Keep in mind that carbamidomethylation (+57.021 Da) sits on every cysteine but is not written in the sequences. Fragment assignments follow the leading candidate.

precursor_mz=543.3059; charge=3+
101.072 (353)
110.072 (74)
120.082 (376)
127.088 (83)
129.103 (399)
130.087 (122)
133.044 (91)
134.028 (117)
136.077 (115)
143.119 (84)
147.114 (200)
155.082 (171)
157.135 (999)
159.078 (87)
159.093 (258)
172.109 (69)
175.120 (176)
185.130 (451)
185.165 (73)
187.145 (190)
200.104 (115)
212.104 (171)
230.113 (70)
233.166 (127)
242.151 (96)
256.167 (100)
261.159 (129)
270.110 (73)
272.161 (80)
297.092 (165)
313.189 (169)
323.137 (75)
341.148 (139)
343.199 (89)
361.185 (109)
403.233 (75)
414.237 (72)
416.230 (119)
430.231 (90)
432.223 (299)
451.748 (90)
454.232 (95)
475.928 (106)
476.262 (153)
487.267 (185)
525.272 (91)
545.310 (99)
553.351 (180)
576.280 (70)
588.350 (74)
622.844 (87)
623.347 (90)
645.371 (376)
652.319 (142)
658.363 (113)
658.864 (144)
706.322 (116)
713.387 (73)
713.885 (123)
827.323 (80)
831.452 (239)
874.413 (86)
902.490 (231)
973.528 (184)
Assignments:
- 147.11: y1
- 261.16: y2
- 403.23: y4
- 588.35: y6
- 645.37: y7
- 831.45: y8
- 416.23: y8^2+
- 902.49: y9
- 451.75: y9^2+
- 973.53: y10
- 487.27: y10^2+
- 622.84: y13^2+
- 658.36: y14^2+
- 185.13: b2
- 313.19: b3
- 129.10: y1-H2O
- 130.09: y1-NH3
- 713.39: y15-H2O^2+
- 713.89: y15-NH3^2+
- 454.23: b5-NH3
- 525.27: b6-NH3
- 157.14: a2
- 159.08: int AS
- 172.11: int QA-CO
- 200.10: int QA
- 212.10: int ASA-H2O
- 230.11: int ASA
- 242.15: int LQ
- 256.17: int ALA
- 272.16: int SAL
- 343.20: int ASAL
- 101.07: Q immonium
- 159.09: W immonium
- 623.35: y13^2+ 13C
- 658.86: y14^2+ 13C
Sequences that fit:
- ALQASALAAWGGKAANK - 0.99
Mods: none; Intensity explained: 63%; Cleavages seen: 11 of 16; Organism: Homo sapiens; Precursor neutral mass: 1626.896 Da

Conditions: Sample organism: Homo sapiens. Sample conditions: method: Q Exactive, LC-MS/MS. The proteins underwent trypsin digestion. Dissociation method: HCD.